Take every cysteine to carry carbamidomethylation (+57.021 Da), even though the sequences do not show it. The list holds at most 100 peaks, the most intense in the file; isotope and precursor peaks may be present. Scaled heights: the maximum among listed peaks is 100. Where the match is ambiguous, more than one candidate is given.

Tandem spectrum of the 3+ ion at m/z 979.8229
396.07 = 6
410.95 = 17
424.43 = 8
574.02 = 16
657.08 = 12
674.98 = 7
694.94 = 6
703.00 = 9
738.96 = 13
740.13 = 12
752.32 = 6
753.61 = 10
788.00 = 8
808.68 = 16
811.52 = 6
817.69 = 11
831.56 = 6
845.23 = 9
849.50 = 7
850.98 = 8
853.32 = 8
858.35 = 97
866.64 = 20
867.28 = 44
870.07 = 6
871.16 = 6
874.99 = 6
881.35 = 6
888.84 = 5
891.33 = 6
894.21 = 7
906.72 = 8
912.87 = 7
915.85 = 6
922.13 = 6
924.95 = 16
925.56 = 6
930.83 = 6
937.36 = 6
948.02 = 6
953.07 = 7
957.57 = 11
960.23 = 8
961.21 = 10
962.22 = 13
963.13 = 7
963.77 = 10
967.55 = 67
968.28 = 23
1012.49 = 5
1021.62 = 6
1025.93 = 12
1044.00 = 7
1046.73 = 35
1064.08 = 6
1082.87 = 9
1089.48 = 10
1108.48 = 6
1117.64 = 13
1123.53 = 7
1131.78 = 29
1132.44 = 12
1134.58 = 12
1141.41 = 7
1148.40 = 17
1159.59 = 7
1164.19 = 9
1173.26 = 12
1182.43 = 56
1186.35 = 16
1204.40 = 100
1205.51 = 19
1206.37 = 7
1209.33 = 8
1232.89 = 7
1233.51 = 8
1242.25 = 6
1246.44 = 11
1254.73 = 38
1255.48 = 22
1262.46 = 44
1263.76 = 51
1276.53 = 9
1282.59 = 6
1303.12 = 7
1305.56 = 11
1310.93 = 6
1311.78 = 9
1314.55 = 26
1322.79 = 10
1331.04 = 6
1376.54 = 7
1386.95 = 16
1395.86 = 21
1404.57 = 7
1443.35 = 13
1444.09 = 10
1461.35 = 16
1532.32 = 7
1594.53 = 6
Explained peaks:
- y3, 410.95
- y4, 574.02
- b6, 657.08
- y5, 674.98
- b14^2+ or y12^2+, 703.00
- b15^2+, 738.96
- b17-18^2+, 808.68
- b17^2+, 817.69
- y7, 845.23
- b8, 853.32
- b18-18^2+ or y16-17^2+, 858.35
- y16^2+, 866.64
- b19^2+, 924.95
- y8, 960.23
- b21^2+, 1046.73
- y9, 1089.48
- b23^2+ or y22-18^2+, 1131.78
- b11, 1134.58
- b24^2+, 1182.43
- y10-18, 1186.35
- y10, 1204.40
- y24^2+, 1233.51
- b25^2+, 1263.76
- b13, 1276.53
- b26-18^2+, 1305.56
- b26^2+, 1314.55
- b27-18^2+, 1386.95
- b27^2+, 1395.86
- y12, 1404.57
- y13-18, 1443.35
- y13, 1461.35
Suggested sequence: INEDGKPVPAIAAEAGTVS(fo)EDGLTYTYK
Estimated confidence: 90%
Modifications: formylation on S19
Chemical formula: C129H201N31O47
Precursor error: +6.0 ppm
Matched intensity: 48%
Cleavages seen: 18 of 27
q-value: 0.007
From protein: Peptide/nickel transport system substrate-binding protein/oligopeptide transport system substrate-binding protein (C8U37_10839, A0A2T5IKX0)
Position in protein: 78-105
Order not fixed by the main ion series: I1-D4, G5-K6, P7-V8, P9-I11, E14-A15, G22-L23

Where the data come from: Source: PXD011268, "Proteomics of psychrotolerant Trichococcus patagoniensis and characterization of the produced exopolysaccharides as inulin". Material from Trichococcus patagoniensis was analysed. The study examines cold adaptation in the psychrotolerant bacterium Trichococcus patagoniensis, which grows best at 30 °C but can grow below 0 °C and produces exopolysaccharide in the cold. Proteomes of cells grown at 0 °C and 30 °C were compared in quadruplicate cultures. Each sample was split into 4 gel slices, and the exopolysaccharide was characterised. Sample details: strain: DSM 18806T; material: cells; treatment: growth at 30 °C; extract: French press lysate, in-gel tryptic digest; fraction: gel slice a. The protease here was trypsin. Instrument and fragmentation method: LTQ Orbitrap, CID. Fragment m/z values are accurate only to about 0.5.